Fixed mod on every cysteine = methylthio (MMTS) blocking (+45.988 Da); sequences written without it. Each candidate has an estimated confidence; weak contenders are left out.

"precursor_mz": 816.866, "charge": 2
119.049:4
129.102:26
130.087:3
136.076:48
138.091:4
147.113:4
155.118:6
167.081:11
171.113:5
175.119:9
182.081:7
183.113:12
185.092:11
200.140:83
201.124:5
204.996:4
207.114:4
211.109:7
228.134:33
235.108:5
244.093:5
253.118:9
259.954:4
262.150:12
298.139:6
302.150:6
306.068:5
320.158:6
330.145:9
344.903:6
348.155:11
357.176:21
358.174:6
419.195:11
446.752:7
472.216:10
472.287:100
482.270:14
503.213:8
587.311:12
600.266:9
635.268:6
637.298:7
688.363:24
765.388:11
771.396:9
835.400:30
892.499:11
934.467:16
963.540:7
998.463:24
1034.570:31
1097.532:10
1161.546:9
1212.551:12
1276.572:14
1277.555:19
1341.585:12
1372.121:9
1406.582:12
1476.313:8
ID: NLEDYYM[Oxidation]TDPISR, probability 99%
Mods: oxidation on M7 | Molecular formula: C70H105N17O26S | Matched intensity: 56% | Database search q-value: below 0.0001 | Protein: NADH-ubiquinone oxidoreductase 75 kDa subunit, mitochondrial (LOC103507325, A0A3Q0ITM9) | Precursor neutral mass: 1631.717 Da
Fragment ions: 472.287 [y4], 200.140 [a2], 136.076 [Y immonium], 228.134 [b2], 835.400 [y7], 998.463 [y8], 688.363 [y6], 357.176 [b3], 934.467 [y8-CH4SO], 262.150 [y2], 587.311 [y5], 1212.551 [y10-CH4SO], 183.113 [int. IS-H2O], 1097.532 [y9-CH4SO], 771.396 [y7-CH4SO], 175.119 [y1], 211.109 [b2-NH3], 635.268 [b5], 201.124 [int. IS]

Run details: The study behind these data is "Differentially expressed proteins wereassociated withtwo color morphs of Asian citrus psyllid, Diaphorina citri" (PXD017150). Organism: Diaphorina citri. The proteins were cleaved with trypsin. Measurements were performed with Q Exactive as the instrument.